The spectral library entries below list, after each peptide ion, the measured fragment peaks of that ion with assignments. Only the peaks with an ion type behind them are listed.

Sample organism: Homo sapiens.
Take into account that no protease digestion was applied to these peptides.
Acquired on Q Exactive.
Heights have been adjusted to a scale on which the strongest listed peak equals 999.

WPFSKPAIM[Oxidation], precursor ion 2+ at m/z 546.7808
120.079 269 immonium F
159.091 386 immonium W
166.053 193 y1+
169.097 52 int(PA)
215.139 123 y2-CH4SO+
256.145 55 a2+
279.138 64 y2+
444.737 44 y8-H2O++
447.227 464 y4+
460.254 62 int(PFSK)
537.782 80 precursor-H2O++
538.265 54 precursor-NH3++
575.329 57 y5+
598.356 44 y6-CH4SO+
662.353 413 y6+
745.423 51 y7-CH4SO+
797.391 146 b7-NH3+
809.424 404 y7+
906.472 999 y8+
910.478 44 b8-NH3+
927.501 50 b8+
Match confidence: secure

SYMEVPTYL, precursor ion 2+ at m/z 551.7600
132.102 402 y1+
136.075 999 immonium Y
223.108 667 a2+
251.103 335 b2+
295.165 470 y2+
344.160 164 int(PTY-H2O)
360.159 178 int(MEV)
362.172 117 int(PTY)
364.132 44 b3-H2O+
382.143 179 b3+
396.214 31 y3+
424.155 32 int(YME)
475.255 97 y4-H2O+
483.190 68 a4+
493.177 101 b4-H2O+
493.266 518 y4+
511.186 419 b4+
582.259 111 a5+
592.245 112 b5-H2O+
592.336 42 y5+
610.254 244 b5+
808.355 33 b7+
Match confidence: secure

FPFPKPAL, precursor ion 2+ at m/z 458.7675
132.102 124 y1+
141.102 82 int(PA-CO)
169.097 100 int(PA)
217.133 688 a2+
226.155 315 int(PK)
245.128 460 b2+
300.191 617 y3+
336.708 37 y6++
373.224 153 int(FPK)
428.286 146 y4+
525.339 999 y5+
672.409 475 y6+
769.461 788 y7+
916.522 118 precursor+
Match confidence: secure

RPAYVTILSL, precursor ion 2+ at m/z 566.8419
132.102 109 y1+
136.076 17 immonium Y
201.123 115 y2-H2O+
215.139 38 int(TI)
219.134 362 y2+
314.207 40 y3-H2O+
332.218 27 y3+
401.235 20 b7++
488.262 17 b4+
557.831 15 precursor-H2O++
559.336 17 a5+
587.329 79 b5+
660.383 14 a6+
670.366 428 b6-H2O+
688.377 491 b6+
773.466 340 a7+
801.462 999 b7+
886.551 419 a8+
897.512 14 b8-NH3+
914.547 733 b8+
973.588 31 a9+
983.565 128 b9-H2O+
1001.583 184 b9+
Match confidence: secure